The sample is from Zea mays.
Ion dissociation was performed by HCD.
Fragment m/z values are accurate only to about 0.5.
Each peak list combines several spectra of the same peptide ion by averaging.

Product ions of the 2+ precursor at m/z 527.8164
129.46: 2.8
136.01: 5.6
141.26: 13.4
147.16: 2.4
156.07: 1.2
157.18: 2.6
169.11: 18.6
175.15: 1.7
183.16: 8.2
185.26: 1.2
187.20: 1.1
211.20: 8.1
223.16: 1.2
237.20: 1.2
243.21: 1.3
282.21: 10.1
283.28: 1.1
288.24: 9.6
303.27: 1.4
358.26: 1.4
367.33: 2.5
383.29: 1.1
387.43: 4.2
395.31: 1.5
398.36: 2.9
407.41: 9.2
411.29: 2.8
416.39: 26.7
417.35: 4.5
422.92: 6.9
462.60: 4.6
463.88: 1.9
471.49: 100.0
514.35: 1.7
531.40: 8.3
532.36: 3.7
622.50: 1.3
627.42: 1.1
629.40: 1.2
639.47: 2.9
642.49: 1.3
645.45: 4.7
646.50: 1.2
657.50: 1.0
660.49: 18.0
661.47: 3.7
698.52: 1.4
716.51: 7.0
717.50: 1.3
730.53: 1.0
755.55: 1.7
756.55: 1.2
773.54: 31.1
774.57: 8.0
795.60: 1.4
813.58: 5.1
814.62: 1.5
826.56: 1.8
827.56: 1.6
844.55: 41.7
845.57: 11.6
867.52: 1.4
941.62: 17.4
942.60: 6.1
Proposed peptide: IPALEDLRK
Probability: 99%
Molecular formula: C47H83N13O14 | Calculated monoisotopic mass: 1053.6182 Da | Explained intensity: 72% | Cleavages seen: 7 of 8 | Order taken from the database: L7-R8
Peaks accounted for:
y1 147.16
a2 183.16
b2 211.20
b3 282.21
a4 367.33
y6++ 387.43
y3-H2O 398.36
y3 416.39
y3 isotope 417.35
y7++ 422.92
y8++ 471.49
y4 531.40
y4 isotope 532.36
b6 639.47
y5 660.49
y5 isotope 661.47
y6 773.54
y6 isotope 774.57
y7 844.55
y7 isotope 845.57
y8 941.62
y8 isotope 942.60